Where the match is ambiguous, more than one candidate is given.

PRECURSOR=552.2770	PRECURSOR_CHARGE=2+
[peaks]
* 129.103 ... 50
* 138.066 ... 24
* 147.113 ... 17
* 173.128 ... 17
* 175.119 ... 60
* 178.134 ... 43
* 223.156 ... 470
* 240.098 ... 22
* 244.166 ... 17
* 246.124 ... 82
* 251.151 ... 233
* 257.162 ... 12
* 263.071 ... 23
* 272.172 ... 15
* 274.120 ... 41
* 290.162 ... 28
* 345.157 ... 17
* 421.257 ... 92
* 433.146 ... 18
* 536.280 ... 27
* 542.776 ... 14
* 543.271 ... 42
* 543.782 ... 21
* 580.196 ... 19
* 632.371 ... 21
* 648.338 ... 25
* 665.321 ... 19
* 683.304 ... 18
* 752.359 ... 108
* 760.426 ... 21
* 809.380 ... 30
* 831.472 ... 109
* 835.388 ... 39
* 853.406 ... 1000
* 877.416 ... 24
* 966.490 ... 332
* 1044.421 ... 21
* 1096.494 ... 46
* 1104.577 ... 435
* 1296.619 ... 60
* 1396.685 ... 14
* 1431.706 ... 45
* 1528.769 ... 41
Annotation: 175.119 [y1], 223.156 [a2], 251.151 [b2], 257.162 [y2-17], 421.257 [y3], 536.280 [y4], 543.271 [p-18^2], 665.321 [y5], 683.304 [b6], 752.359 [y6], 835.388 [y7-18], 853.406 [y7], 966.490 [y8]
Candidates, best first:
1. HITSEDFVR (0.99)
Mods: none
Theoretical neutral mass: 1102.5407 Da
Share of listed intensity explained: 64%
Bond coverage: 7 of 8
Protein: Calcium-binding mitochondrial carrier protein Aralar1 isoform X1 (LOC113500848, A0A7E5WA69)
Protein positions: 47-55
Taxon: Trichoplusia ni
Order not shown by the fragments: F7-V8

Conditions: Species listed for the study: Spodoptera frugiperda and Trichoplusia ni. The proteins underwent trypsin digestion. Charge deconvolution was applied to those fragments whose charge was readable.